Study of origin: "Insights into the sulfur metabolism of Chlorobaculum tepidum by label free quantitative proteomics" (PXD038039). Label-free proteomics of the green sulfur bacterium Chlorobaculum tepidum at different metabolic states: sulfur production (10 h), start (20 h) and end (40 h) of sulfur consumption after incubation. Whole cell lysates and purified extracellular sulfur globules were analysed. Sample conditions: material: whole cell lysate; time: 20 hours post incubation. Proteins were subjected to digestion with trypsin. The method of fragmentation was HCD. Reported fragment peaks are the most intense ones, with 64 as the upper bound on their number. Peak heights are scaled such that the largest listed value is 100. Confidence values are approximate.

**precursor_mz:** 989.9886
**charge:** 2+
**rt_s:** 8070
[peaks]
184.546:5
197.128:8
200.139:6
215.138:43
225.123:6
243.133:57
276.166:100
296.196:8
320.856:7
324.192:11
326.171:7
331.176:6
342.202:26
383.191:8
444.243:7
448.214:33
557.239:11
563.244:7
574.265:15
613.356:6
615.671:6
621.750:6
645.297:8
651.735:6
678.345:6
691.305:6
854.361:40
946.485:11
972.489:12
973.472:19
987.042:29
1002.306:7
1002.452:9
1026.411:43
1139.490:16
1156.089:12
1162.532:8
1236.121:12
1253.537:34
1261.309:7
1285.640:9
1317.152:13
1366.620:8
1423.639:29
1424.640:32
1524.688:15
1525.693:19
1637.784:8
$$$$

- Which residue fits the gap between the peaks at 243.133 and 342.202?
  Spacing 99.069 -> valine (V), residue mass 99.068.

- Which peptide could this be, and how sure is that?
  EIVLTGINIGDYQDGDTR (0.99)

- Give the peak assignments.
  276.166 y2
243.133 b2
215.138 a2
1026.411 y9
854.361 y7
1253.537 y11
448.214 y4
1424.640 y13 13C
1423.639 y13
342.202 b3
1525.693 y14 13C
1139.490 y10
1524.688 y14
324.192 b3-H2O
1366.620 y12
1637.784 y15
563.244 y5
613.356 b6
225.123 b2-H2O
691.305 y6

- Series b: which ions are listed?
  b2, b3 and b6.